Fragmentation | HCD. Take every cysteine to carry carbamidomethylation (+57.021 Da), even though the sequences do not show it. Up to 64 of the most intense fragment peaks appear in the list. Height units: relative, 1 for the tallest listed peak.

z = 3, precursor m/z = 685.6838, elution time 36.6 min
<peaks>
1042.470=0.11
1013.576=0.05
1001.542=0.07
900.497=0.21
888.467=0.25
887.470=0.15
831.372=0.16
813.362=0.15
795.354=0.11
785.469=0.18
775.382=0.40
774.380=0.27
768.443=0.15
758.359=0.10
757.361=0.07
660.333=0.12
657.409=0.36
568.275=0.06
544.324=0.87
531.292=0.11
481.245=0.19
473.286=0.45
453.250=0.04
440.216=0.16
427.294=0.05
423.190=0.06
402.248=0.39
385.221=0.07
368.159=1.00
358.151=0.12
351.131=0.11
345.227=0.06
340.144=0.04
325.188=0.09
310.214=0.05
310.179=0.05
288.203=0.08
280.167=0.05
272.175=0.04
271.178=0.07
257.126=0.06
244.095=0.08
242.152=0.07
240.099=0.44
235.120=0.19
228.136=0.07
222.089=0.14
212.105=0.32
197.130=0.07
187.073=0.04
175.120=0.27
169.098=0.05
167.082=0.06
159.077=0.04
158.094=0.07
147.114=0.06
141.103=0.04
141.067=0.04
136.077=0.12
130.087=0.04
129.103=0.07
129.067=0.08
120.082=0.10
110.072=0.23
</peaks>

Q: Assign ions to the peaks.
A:
y1 +R	175.120
y2 +L	288.203
y3 +G	345.227
y4 +G	402.248
y5 +A	473.286
y6 +A	544.324
y7 +L	657.409
y8 +Q	785.469
y9 +D	900.497
y10 +L	1013.576
b3 +YGH	358.151
b8	831.372
b10 +PN	1042.470
y1-NH3	158.094
y2-NH3	271.178
y4-NH3	385.221
y8-NH3	768.443
b3-H2O	340.144
b8-H2O	813.362
int(AG)	129.067
int(PN)	212.105
int(NL)	228.136
int(HP)	235.120
int(QL)	242.152
int(DQ)	244.095
int(AAGG)	257.126
int(PNL)	325.188
int(PNLD)	440.216
int(PNLDQ)	568.275
immonium H	110.072
immonium Y	136.077

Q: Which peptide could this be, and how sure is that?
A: YGHPSSTTPNLDQLAAGGLR
Assignment confidence: high, 99%

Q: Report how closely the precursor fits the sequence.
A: +5.6 ppm, based on a calculated m/z of 685.6800.

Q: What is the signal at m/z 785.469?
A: The ion y8 accounts for m/z 785.469: the last 8 residues (QLAAGGLR), charge 1+.

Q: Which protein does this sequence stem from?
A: Arylsulfatase A (ARSA, P15289), residues 39 to 58.